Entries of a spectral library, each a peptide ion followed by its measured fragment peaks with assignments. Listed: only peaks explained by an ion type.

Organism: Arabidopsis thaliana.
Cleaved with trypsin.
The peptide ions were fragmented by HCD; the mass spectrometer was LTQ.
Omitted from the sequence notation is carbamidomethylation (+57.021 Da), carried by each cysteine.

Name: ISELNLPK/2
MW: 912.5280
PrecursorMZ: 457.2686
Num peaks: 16
102.0550 249 imm E
129.1019 908 y1-H2O
130.0860 432 y1-NH3
147.1127 732 y1
173.1281 955 a2
183.1124 531 b2-H2O
201.1227 773 b2
226.1538 149 y2-H2O
244.1648 999 y2
312.1551 123 b3-H2O
357.1786 161 int. ELN
357.2485 107 y3
444.2054 185 int. SELN
557.2894 198 b5
584.3765 165 y5
800.4555 876 y7
Assignment confidence: 0.90

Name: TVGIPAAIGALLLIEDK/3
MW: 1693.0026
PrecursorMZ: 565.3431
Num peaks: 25
129.1018 196 y1-H2O
130.0859 116 y1-NH3
147.1125 165 y1
173.1283 999 a2
201.1235 530 b2
240.1329 399 b3-H2O
242.1497 235 int. AIG
258.1441 356 b3
262.1381 260 y2
343.2338 214 a4
353.2205 395 b4-H2O
355.2339 146 int. IGAL
371.2291 203 b4
373.1721 260 y3-H2O
391.1813 232 y3
410.2398 107 int. PAAIG
504.2585 370 y4
559.3427 128 prec-H2O 3+
592.3459 173 b7-H2O
610.3528 200 b7
617.3494 471 y5
730.4337 378 y6
843.5244 133 y7
851.5011 94 b10
971.5755 396 y9
Assignment confidence: 0.99

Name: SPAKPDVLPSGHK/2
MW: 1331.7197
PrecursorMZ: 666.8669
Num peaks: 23
110.0715 524 imm H
129.1022 999 y1-H2O
130.0863 96 y1-NH3
147.1126 274 y1
157.0968 264 a2
185.0917 467 b2
224.1028 50 int. PSG-H2O
228.1334 45 a3
238.1178 131 b3-H2O
242.1131 54 int. PSG
256.1285 443 b3
297.1914 230 int. PAK
384.2238 319 b4
475.2599 59 y9 2+
525.2774 389 y5
539.3054 167 y10 2+
657.8654 90 prec-H2O 2+
737.4341 71 y7
808.4570 52 b8
852.4573 49 y8
931.5034 95 y9-H2O
949.5086 984 y9
1077.6044 43 y10
Assignment confidence: 0.99

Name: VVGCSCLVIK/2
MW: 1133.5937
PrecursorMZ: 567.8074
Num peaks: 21
129.1020 149 y1-H2O
130.0861 83 y1-NH3
133.0428 59 imm C(cam)
147.1123 155 y1
157.0962 27 int. VG
171.1487 999 a2
190.0644 22 int. GC-CO
199.1435 316 b2
218.0593 52 int. GC
256.1645 40 b3
260.1959 84 y2
274.1189 23 int. CL
359.2644 48 y3
440.2236 42 y7 2+
460.2214 38 y8-NH3 2+
472.3467 24 y4
518.2725 34 y9 2+
719.4104 116 y6
879.4384 46 y7
936.4615 564 y8
1035.5288 49 y9
Assignment confidence: 0.99

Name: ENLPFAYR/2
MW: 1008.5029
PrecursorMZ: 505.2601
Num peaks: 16
102.0555 108 a1
120.0809 999 imm F
136.0756 696 imm Y
158.0917 54 y1-NH3
175.1202 254 y1
216.0980 44 a2
226.0816 276 b2-H2O
244.0924 387 b2
316.1676 58 int. PFA
327.1729 252 y5 2+
338.1830 54 y2
375.2018 127 y6-NH3 2+
409.2189 110 y3
556.2875 181 y4
653.3403 715 y5
766.4230 83 y6
Assignment confidence: 0.99